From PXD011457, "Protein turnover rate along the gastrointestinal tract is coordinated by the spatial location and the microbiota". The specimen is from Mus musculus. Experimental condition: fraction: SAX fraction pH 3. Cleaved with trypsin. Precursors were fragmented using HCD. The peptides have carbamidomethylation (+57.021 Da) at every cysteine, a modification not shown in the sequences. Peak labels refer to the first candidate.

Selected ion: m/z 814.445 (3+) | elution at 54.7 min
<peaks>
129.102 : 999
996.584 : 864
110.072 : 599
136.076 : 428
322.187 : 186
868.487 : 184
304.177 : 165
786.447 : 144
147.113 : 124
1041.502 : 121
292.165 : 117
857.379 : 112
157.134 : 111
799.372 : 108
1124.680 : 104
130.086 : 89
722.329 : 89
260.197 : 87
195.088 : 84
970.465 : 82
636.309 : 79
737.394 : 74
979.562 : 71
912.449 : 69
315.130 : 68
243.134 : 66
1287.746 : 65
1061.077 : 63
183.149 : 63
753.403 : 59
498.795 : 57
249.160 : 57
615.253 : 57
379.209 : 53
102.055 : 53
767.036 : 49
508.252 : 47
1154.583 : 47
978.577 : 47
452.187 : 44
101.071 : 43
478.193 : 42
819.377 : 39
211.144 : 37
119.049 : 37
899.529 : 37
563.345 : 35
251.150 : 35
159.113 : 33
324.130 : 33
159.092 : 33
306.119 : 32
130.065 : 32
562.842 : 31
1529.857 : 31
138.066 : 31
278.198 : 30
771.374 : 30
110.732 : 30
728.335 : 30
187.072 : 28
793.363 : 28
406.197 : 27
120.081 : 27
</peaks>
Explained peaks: 101.071 [immonium Q] | 102.055 [immonium E] | 110.072 [immonium H] | 129.102 [y(1)-18] | 130.086 [y(1)-17] | 136.076 [immonium Y] | 147.113 [y(1)] | 157.134 [a(2)] | 183.149 [internal PL-28] | 187.072 [internal GE] | 195.088 [internal HG] | 211.144 [internal PL] | 243.134 [internal LE] | 251.150 [internal LH] | 260.197 [y(2)] | 292.165 [internal YK] | 304.177 [b(3)-18] | 306.119 [internal HGE-18] | 315.130 [internal GEQ] | 322.187 [b(3)] | 324.130 [internal HGE] | 379.209 [b(4)] | 406.197 [internal YLE] | 452.187 [internal HGEQ] | 478.193 [internal GEQY] | 498.795 [y(9)(2+)] | 508.252 [b(5)] | 562.842 [y(10)(2+)] | 563.345 [y(10)(2+) iso1] | 636.309 [b(6)] | 771.374 [a(7)] | 786.447 [y(7)] | 799.372 [b(7)] | 899.529 [y(8)] | 912.449 [b(8)] | 978.577 [y(9)-18] | 979.562 [y(9)-17] | 996.584 [y(9)] | 1041.502 [b(9)] | 1124.680 [y(10)] | 1154.583 [b(10)] | 1287.746 [y(11)] | 1529.857 [y(13)]
Ranked matches:
* ALHGEQYLELYKPLPRSGELK [0.99]
Elemental formula: C112H177N29O32
Calculated monoisotopic mass: 2440.3114 Da
Cleavages seen: 14 of 20
Taxon: Mus musculus
Precursor neutral mass: 2440.313 Da